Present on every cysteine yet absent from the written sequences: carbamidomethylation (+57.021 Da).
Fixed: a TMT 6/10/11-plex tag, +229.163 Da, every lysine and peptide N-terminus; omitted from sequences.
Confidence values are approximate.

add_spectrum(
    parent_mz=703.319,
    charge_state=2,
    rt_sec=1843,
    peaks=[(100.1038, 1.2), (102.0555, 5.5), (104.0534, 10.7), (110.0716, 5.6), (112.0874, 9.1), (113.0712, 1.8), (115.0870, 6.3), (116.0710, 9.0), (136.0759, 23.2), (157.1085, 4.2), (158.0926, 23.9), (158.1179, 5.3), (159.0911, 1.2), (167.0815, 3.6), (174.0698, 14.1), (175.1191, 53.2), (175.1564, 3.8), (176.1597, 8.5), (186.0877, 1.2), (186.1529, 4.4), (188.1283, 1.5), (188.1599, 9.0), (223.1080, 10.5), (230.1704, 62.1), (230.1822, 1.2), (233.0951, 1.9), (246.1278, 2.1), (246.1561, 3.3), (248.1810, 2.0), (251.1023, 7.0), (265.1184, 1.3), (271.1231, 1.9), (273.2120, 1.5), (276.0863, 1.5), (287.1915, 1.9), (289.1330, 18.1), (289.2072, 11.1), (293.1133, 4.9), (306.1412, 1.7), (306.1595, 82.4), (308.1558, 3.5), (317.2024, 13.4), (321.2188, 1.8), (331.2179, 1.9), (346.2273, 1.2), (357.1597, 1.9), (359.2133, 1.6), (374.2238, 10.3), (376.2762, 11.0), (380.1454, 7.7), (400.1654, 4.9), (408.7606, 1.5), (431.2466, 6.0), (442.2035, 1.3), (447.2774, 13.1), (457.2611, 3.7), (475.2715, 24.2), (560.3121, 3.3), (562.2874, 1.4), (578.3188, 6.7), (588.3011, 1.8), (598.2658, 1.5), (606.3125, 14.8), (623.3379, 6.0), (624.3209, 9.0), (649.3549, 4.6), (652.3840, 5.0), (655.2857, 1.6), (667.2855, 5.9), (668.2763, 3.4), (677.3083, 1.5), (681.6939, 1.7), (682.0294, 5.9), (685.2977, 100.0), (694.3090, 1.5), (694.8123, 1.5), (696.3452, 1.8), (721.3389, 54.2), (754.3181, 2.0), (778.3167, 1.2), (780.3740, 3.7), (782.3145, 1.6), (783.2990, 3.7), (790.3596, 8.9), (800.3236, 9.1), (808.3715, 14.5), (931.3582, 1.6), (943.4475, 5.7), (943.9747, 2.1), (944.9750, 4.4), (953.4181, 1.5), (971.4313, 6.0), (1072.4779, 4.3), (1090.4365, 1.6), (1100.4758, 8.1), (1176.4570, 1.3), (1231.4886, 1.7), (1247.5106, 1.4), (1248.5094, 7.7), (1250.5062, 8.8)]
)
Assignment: SGTMN[Deamidated]SYEMR (confidence 99%)
Mods: deamidation on N5 | Formula: C54[13C]4H93N14[15N]O21S2 | Monoisotopic mass: 1404.6216 Da | Cleavages seen: 9 of 9 | Protein match: Calpain-2 catalytic subunit (Capn2, O08529) | Position in protein: 619-628 | Protein's organism: Mus musculus
Annotation:
- imm E, 102.0555
- imm M, 104.0534
- imm R-NH3, 112.0874
- imm Y, 136.0759
- y_1-H2O, 157.1085
- y_1-NH3, 158.0926
- y_1, 175.1191
- SY-CO internal, 223.1080
- whole tag, 230.1704
- TM internal, 233.0951
- SY internal, 251.1023
- YE-CO internal, 265.1184
- y_2-NH3, 289.1330
- a_1, 289.2072
- YE internal, 293.1133
- y_2, 306.1595
- b_1, 317.2024
- a_2, 346.2273
- b_2, 374.2238
- SYE internal, 380.1454
- a_3, 447.2774
- b_3-H2O, 457.2611
- b_3, 475.2715
- a_4, 578.3188
- b_4-H2O, 588.3011
- y_4, 598.2658
- b_4, 606.3125
- y_5-H2O, 667.2855
- y_5-NH3, 668.2763
- y_5, 685.2977
- precursor-H2O 2+, 694.3090
- precursor-H2O 2+ isotope, 694.8123
- b_5, 721.3389
- a_6, 780.3740
- y_6-H2O, 782.3145
- y_6-NH3, 783.2990
- b_6-H2O, 790.3596
- y_6, 800.3236
- b_6, 808.3715
- y_7, 931.3582
- b_7-H2O, 953.4181
- b_7, 971.4313
- a_8, 1072.4779
- b_8, 1100.4758

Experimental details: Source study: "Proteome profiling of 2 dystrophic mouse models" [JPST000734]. Species sampled: Mus musculus. The sample: strain: C57BL/6 background; material: tibialis anterior muscle; health: mixed: healthy and Duchenne muscular dystrophy models; time: 16 weeks of age; multiplexed genotypes: wild type, mdx, mdx52 (3 mice each); fraction: IEF fraction 23. Proteins were cut into peptides with trypsin. Instrument = Q Exactive; fragmentation = HCD.